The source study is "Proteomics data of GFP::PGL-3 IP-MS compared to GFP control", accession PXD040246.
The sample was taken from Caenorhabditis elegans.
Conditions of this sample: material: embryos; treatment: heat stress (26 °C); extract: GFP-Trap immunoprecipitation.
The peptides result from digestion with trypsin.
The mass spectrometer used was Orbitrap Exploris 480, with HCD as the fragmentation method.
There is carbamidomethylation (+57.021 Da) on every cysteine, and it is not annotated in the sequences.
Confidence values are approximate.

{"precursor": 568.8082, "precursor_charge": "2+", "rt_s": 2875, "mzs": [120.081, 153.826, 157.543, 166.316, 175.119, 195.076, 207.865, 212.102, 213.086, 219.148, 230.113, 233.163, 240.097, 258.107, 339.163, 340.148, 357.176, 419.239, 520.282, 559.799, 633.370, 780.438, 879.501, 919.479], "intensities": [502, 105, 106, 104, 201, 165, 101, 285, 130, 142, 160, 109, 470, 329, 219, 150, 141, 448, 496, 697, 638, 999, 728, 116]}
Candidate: QEVFLTPFR
Estimated confidence: very strong
Could also be: n/a
Molecular formula: C54H81N13O14
Precursor mass error: -0.7 ppm
Share of listed intensity explained: 82%
Bonds covered: 6 of 8
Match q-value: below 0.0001
Taxon: Caenorhabditis elegans
Neutral mass: 1135.602 Da
Ions assigned: y(6) 780.438, y(7) 879.501, p-H2O^2 559.799, y(5) 633.370, imm. F 120.081, y(4) 520.282, b(2)-H2O 240.097, y(3) 419.239, b(2) 258.107, b(3)-H2O 339.163, y(1) 175.119, a(2) 230.113, b(3)-NH3 340.148, b(3) 357.176